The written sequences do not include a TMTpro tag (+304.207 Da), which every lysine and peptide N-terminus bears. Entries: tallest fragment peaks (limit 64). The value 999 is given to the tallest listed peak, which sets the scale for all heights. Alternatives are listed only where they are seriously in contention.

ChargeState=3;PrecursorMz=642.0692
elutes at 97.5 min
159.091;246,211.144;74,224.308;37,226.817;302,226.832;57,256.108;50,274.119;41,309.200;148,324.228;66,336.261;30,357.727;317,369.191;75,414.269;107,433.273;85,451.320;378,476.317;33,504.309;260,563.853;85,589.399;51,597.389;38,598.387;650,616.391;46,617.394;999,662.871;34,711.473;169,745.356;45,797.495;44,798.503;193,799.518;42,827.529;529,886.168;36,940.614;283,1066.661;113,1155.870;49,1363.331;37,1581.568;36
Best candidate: QALPLLWSLFK
Confidence in the match: 0.99
Modifications: only the fixed ones
Chemical formula: C82[13C]14H152N16[15N]4O20
Share of listed intensity explained: 71%
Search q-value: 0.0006
Protein match: Acetyl-CoA acyltransferase (Bd1835, Q6MM13)
Protein's organism: Bdellovibrio bacteriovorus
Neutral mass: 1923.186 Da
Order taken from the database: P4-L5
Annotation:
- 159.091: imm(W)
- 211.144: internal LP
- 256.108: internal WS-H2O
- 274.119: internal WS
- 324.228: internal LPL
- 433.273: b1
- 451.320: y1
- 476.317: a2
- 504.309: b2
- 589.399: a3
- 598.387: y2
- 617.394: b3
- 711.473: y3
- 798.503: y4
- 827.529: b5
- 940.614: b6

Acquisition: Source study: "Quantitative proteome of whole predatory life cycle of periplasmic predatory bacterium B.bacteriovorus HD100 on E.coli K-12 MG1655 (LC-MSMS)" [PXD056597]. Species: Bdellovibrio bacteriovorus HD100. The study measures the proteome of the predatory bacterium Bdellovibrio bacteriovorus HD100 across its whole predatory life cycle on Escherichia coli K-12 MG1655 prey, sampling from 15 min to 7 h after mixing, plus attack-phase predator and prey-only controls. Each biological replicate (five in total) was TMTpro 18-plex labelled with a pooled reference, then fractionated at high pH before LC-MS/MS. Sample details: strain: HD100 and K-12 MG1655; material: cell pellet; genotype: wild type; medium: Ca/HEPES buffer. Protease used: trypsin. Instrument | Orbitrap Fusion Lumos.